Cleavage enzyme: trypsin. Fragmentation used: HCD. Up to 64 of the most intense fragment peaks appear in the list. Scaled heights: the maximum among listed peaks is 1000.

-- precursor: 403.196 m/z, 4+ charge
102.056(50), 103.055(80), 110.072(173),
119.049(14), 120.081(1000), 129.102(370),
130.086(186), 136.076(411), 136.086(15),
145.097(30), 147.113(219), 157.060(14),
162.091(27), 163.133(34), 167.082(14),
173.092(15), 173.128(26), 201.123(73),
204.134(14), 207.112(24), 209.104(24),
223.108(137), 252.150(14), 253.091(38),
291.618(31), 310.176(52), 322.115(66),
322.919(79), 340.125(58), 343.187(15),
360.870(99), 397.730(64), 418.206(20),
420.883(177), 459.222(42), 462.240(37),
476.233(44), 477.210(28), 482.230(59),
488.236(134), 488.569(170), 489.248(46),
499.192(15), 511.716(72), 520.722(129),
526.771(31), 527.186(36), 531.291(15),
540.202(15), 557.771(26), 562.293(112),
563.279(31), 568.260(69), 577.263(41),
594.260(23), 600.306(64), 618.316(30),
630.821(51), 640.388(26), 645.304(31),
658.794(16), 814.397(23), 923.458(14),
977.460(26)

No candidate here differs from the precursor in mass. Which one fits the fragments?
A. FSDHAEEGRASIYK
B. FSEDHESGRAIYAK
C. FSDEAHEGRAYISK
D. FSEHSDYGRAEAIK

A, FSDHAEEGRASIYK.

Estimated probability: 0.99
Annotation:
102.056 → imm E
110.072 → imm H
120.081 → imm F
129.102 → y1-H2O
130.086 → y1-NH3
136.076 → imm Y
147.113 → y1
173.128 → internal-SI-CO
201.123 → internal-SI
207.112 → a2
209.104 → internal-HA
253.091 → internal-DH
310.176 → y2
322.115 → internal-SDH-H2O
340.125 → internal-SDH
397.730 → y7++
420.883 → y11+++
459.222 → y12+++
488.236 → y13+++
488.569 → y13+++ M+1
526.771 → y9++
562.293 → y10++
594.260 → b11++
630.821 → y11++